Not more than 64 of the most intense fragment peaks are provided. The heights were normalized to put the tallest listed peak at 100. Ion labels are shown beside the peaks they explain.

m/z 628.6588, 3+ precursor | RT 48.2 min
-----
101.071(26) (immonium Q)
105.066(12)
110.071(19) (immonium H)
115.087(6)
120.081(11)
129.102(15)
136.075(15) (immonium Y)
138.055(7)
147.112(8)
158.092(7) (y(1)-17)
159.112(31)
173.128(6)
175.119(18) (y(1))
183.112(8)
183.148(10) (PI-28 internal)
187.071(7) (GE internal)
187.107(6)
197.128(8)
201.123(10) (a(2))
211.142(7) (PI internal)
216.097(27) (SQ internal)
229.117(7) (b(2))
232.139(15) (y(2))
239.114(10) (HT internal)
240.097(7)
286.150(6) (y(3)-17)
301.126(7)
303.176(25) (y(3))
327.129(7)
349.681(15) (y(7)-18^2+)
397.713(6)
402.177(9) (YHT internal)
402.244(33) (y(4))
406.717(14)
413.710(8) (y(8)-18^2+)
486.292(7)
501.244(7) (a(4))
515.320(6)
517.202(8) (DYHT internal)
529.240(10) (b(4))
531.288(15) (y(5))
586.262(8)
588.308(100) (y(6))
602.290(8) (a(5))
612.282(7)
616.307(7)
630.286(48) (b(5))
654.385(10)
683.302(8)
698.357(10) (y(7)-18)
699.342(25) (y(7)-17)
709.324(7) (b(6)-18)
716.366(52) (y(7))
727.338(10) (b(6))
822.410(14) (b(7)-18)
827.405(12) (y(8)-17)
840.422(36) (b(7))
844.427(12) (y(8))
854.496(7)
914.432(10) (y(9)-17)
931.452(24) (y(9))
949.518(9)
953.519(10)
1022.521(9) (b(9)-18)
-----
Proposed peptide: LDYHTPIISQQGEVAGR [near certain, 99%]
Error: +0.4 ppm
Share of listed intensity explained: 74%
Cleavages seen: 14 of 16
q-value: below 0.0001
Observed mass: 1882.955 Da
Order taken from the database: L1-D2, Y3-H4

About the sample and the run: Species sampled: Drosophila melanogaster. Proteolysis was carried out with trypsin. The instrument was Q Exactive, and the fragmentation method was HCD.